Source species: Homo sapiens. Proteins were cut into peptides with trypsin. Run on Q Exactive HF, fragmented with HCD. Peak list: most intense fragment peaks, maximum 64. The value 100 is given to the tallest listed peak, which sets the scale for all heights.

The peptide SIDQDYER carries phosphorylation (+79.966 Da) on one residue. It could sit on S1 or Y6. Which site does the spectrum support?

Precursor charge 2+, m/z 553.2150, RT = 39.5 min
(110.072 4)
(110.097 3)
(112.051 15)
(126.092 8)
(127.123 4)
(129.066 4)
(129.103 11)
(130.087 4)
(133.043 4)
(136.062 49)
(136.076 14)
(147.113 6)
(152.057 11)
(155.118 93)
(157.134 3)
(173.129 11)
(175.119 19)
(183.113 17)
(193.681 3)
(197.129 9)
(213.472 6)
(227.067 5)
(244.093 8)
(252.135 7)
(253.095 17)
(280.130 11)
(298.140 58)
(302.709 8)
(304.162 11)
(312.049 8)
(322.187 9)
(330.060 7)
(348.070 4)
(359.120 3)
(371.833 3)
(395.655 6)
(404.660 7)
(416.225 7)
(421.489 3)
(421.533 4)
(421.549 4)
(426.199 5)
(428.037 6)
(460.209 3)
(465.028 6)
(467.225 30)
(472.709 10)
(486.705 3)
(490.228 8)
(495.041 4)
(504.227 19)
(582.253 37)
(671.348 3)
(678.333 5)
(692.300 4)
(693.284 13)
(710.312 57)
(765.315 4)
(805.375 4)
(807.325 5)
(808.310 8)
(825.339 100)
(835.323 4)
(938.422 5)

Placement on S1 fits y4+ at 582.253, y5+ at 710.312 and y6+ at 825.339; placement on Y6 does not. The modification resides on S1; written in full, S(ph)IDQDYER.

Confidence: confident
Annotation: y1+ 175.119, y2+ 304.162, y3+ 467.225, y4+ 582.253, y5+ 710.312, y6+ 825.339, y7+ 938.422, y5-H2O+ 692.300, y5-NH3+ 693.284, y6-H2O+ 807.325, y6-NH3+ 808.310, y6-NH3++ 404.660, b2-H3PO4+ 183.113, b3-H3PO4+ 298.140, b4-H3PO4+ 426.199, a2+ 253.095, precursor-H3PO4++ 504.227, int DQ 244.093, int DQD 359.120, imm(Y) 136.076